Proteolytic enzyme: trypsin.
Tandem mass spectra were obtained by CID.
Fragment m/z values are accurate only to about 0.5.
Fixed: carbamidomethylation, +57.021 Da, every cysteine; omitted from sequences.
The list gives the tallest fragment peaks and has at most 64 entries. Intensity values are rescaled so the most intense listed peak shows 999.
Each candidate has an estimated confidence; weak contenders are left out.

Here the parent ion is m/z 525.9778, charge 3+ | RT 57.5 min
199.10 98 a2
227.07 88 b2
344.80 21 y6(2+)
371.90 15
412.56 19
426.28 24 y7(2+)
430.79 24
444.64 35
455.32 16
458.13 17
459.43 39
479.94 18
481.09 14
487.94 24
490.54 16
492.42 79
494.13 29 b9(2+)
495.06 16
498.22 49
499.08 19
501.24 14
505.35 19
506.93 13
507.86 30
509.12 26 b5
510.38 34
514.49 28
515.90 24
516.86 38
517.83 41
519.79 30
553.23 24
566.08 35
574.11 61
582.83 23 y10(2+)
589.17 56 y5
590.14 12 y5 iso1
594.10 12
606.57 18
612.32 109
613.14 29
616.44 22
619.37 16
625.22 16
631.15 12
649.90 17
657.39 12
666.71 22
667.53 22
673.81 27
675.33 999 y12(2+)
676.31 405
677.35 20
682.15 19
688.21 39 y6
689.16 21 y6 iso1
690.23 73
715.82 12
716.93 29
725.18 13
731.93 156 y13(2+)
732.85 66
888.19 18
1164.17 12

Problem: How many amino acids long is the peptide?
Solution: Residue count: 14.

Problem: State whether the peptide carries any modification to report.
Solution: No, none.

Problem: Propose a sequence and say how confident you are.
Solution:
1) IIGKPESYVMVVLK [99%]

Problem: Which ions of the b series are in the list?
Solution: b2, b5 and b9.